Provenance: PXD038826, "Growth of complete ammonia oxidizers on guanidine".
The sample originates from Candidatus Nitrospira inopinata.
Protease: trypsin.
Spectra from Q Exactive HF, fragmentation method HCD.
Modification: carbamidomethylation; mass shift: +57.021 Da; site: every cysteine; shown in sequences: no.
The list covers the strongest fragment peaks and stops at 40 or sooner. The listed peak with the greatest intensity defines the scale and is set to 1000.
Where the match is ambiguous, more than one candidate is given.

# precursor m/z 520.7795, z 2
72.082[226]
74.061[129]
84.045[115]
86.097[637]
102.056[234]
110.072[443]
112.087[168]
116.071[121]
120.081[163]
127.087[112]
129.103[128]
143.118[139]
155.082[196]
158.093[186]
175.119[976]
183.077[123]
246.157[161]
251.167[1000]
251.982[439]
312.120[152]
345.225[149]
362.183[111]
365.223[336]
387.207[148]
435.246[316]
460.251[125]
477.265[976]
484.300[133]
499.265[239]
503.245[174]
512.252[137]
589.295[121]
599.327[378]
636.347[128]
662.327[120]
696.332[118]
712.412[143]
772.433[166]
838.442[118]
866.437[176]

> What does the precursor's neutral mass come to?
1039.544 Da, obtained as 2 × (m/z − 1.00728).

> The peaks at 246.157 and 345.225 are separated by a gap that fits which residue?
That is a gap of 99.068, so it matches valine (V) (residue mass 99.068).

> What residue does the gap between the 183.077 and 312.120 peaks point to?
Gap 129.043: glutamate (E), residue mass 129.043.

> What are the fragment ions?
175.12: y1 +R | 246.16: y2 +A | 345.23: y3 +V | 251.17: y4++ +R | 365.22: y6++ +LD | 183.08: b2 +[-17.0265]-QA | 312.12: b3 +E | 696.33: b6 +LDR | 866.44: b8 +VA | 158.09: y1-NH3 | 484.30: y4-NH3 | 599.33: y5-NH3 | 712.41: y6-NH3 | 84.05: a1 | 155.08: a2 | 838.44: a8 | 72.08: Imm-V | 86.10: Imm-L/I | 102.06: Imm-E | 112.09: Imm-R-NH3

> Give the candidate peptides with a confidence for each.
[-17.0265]-QAELDRVAR [99%]

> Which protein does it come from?
2-(R)-hydroxypropyl-CoM dehydrogenase (xecD, A0A0S4KPC8), residues 40 to 48.

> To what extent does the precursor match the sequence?
Error in ppm: +3.3 (calculated m/z 520.7778).

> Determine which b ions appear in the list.
b2, b3, b6 and b8.

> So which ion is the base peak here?
The peak at m/z 251.167 is the ion y4++, which here means the last 4 residues (RVAR), charge 2+.